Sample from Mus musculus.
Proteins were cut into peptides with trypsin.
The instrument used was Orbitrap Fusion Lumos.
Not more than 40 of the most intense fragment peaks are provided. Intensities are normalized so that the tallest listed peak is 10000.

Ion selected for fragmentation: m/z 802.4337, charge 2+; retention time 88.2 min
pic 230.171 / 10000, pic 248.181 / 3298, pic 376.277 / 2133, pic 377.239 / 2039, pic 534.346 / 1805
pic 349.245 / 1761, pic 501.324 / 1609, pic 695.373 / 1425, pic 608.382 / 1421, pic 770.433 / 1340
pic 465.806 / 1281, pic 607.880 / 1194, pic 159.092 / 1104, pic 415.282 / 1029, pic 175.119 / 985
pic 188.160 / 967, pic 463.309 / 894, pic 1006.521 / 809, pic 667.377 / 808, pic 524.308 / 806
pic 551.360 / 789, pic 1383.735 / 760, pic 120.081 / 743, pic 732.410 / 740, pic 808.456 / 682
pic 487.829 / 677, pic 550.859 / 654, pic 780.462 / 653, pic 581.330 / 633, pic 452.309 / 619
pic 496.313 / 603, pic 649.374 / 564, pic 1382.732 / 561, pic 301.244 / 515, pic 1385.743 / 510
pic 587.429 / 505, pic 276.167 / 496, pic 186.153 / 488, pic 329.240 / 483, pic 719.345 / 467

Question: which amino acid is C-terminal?
Lysine, i.e. K.

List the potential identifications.
(+229.16)-FFGNLM(+15.99)DASK(+229.16) (very high)

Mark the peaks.
120.081: imm(F), 230.171: whole tag, 349.245: a1, 376.277: y1, 377.239: b1, 463.309: y2, 496.313: a2, 524.308: b2, 534.346: y3, 581.330: b3, 649.374: y4, 667.377: a4, 695.373: b4, 732.410: y5-CH4SO, 770.433: p-CH4SO(2+), 780.462: a5, 808.456: b5, 1006.521: b7-CH4SO

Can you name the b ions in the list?
b1, b2, b3, b4 and b5.

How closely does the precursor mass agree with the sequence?
m/z (calc) = 802.4314; error = +2.9 ppm.

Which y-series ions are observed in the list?
y1, y2, y3 and y4.

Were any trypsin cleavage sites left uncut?
None.